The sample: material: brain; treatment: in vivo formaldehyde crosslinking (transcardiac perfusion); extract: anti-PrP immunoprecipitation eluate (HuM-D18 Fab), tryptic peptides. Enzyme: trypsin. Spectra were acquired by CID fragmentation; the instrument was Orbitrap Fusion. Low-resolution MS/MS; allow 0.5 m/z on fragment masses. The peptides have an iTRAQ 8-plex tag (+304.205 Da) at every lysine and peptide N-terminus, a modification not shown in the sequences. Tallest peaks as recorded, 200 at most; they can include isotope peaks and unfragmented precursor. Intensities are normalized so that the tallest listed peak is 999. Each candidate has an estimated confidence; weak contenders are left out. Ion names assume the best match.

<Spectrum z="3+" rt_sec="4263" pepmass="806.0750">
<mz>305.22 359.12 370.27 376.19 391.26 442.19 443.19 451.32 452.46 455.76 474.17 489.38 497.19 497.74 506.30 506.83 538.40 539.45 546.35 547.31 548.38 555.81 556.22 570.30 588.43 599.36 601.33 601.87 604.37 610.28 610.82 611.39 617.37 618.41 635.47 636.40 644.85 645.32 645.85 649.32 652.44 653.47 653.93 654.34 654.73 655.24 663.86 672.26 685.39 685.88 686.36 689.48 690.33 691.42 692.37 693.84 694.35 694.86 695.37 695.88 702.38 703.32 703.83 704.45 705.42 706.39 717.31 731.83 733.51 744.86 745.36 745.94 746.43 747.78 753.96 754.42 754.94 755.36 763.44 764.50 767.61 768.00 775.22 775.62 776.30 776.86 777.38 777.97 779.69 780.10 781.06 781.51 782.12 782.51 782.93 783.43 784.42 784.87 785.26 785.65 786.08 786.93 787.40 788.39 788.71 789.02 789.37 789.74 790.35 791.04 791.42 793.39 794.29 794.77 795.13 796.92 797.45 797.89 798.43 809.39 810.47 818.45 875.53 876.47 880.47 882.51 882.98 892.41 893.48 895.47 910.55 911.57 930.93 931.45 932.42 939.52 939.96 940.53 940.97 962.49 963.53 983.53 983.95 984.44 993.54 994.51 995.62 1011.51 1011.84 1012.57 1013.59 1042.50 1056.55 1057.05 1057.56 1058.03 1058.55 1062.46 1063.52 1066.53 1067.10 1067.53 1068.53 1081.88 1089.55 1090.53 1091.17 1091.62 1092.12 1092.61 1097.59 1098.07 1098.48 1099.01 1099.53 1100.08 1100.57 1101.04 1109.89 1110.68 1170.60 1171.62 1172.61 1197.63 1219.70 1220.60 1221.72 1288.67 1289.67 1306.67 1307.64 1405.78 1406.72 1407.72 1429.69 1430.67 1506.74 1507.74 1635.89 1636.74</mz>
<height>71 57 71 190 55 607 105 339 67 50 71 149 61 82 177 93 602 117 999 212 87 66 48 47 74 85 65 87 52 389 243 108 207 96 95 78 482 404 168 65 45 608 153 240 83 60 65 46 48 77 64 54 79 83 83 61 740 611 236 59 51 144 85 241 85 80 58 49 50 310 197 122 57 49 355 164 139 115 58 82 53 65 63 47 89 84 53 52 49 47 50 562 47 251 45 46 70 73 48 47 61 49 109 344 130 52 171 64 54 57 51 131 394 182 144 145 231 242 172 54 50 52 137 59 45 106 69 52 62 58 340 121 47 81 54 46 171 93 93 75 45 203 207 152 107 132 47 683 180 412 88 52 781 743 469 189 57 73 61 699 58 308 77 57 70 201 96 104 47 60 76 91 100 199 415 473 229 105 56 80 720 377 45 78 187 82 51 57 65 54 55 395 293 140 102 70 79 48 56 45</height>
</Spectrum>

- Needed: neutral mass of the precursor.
  2415.203 Da [(m/z − 1.00728) × 3].

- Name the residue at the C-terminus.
  That is lysine (K).

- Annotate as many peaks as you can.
  451.32 is y1, 452.46 is y1 isotope, 489.38 is b2, 506.30 is y6^2+, 538.40 is y2, 539.45 is y2 isotope, 599.36 is y8^2+ or b3-H2O, 610.28 is b9^2+, 617.37 is b3, 618.41 is b3 isotope, 644.85 is b10-H2O^2+, 653.47 is y3, 653.93 is b10^2+, 663.86 is y9^2+, 694.35 is b11-H2O^2+, 704.45 is b4, 705.42 is b4 isotope, 744.86 is b12-H2O^2+, 753.96 is b12^2+, 764.50 is y4-NH3, 781.51 is y4, 875.53 is b6, 876.47 is b6 isotope, 882.51 is b14^2+, 893.48 is y5-NH3, 910.55 is y5, 911.57 is y5 isotope, 939.96 is b15^2+, 962.49 is b7, 963.53 is b7 isotope, 983.53 is b16^2+, 993.54 is y6-H2O, 994.51 is y6-NH3, 995.62 is y6-NH3 isotope, 1011.51 is y6, 1110.68 is y7, 1197.63 is y8, 1219.70 is b9, 1220.60 is b9 isotope, 1306.67 is b10, 1307.64 is b10 isotope, 1405.78 is b11, 1406.72 is b11 isotope, 1506.74 is b12, 1507.74 is b12 isotope, 1635.89 is b13, 1636.74 is b13 isotope

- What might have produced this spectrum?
  ALQSGNSQESVTEQDSK
Posterior probability: 90%

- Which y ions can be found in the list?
  y1, y2, y3, y4, y5, y6, y7, y8 and y9.

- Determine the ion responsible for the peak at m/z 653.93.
  m/z 653.93 is labelled b10^2+, which refers to the first 10 residues (ALQSGNSQES), charge 2+.

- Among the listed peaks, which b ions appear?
  b2, b3, b4, b6, b7, b9, b10, b11, b12, b13, b14, b15 and b16.

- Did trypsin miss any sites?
  Missed cleavages: none.